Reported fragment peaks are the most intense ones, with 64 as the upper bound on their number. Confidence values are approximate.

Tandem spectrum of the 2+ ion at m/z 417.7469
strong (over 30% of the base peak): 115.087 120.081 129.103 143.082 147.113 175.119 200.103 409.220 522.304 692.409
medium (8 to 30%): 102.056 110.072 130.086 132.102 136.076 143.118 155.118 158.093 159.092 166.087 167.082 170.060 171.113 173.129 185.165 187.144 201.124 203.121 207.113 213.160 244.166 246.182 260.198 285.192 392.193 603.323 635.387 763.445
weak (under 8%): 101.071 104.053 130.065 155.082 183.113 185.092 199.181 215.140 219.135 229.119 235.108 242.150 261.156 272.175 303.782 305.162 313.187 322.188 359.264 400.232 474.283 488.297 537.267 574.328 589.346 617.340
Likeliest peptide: AAGLISFR (prob. 99%)
Modifications: none
Chemical formula: C38H63N11O10
Mass error: +4.0 ppm
Matched intensity: 59%
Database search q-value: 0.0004
Source protein: EIF-2-alpha kinase activator GCN1-like (LOC116287287, A0A6P8H2I4)
Protein positions: 819-826
Observed mass: 833.479 Da
Residues the ladder does not order: none
Interpreted peaks: 115.09 is a2; 120.08 is immonium F; 143.08 is b2; 143.12 is internal GL-CO; 158.09 is y1-NH3; 171.11 is internal GL; 173.13 is internal IS-CO; 175.12 is y1; 183.11 is internal IS-H2O; 200.10 is b3; 201.12 is internal IS; 207.11 is internal SF-CO; 235.11 is internal SF; 242.15 is internal AGL; 285.19 is a4; 305.16 is y2-NH3; 313.19 is b4; 322.19 is y2; 392.19 is y3-NH3; 409.22 is y3; 522.30 is y4; 635.39 is y5; 692.41 is y6; 763.45 is y7

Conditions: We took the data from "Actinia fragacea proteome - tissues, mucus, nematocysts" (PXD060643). The sample under study is from Actinia fragacea. Sample details: extract: SDT buffer protein extract, trypsin digest. The proteins were cleaved with trypsin. These are HCD spectra acquired on Q Exactive HF.